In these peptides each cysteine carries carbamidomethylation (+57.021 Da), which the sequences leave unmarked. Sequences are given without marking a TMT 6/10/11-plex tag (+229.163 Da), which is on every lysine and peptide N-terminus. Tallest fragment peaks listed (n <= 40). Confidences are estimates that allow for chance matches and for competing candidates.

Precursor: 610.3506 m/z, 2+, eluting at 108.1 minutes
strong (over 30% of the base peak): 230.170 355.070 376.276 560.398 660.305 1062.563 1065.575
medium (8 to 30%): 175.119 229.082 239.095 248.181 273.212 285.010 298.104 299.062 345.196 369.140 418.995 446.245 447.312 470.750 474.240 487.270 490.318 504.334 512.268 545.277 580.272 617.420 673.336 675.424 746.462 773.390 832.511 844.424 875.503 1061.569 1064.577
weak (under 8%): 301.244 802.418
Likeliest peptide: DEADLAK (0.99)
Modifications: only the fixed ones; Formula: C47[13C]8H92N10[15N]2O18; Precursor error: +0.4 ppm; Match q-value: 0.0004; Order not shown by the fragments: none
Annotated peaks: 230.17 intact tag, 345.20 b1, 376.28 y1, 446.25 a2, 447.31 y2, 474.24 b2, 545.28 b3, 560.40 y3, 660.31 b4, 675.42 y4, 746.46 y5, 773.39 b5, 844.42 b6, 875.50 y6

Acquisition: The sample was taken from Homo sapiens. Recorded for this sample: material: lung tissue; clinical group: never-smoker lung adenocarcinoma without EGFR or ALK alteration; extract: tryptic peptides, high-pH reversed-phase fraction, global proteome; fraction: 13. Protease: trypsin. Note that the data were acquired on Q Exactive with HCD fragmentation.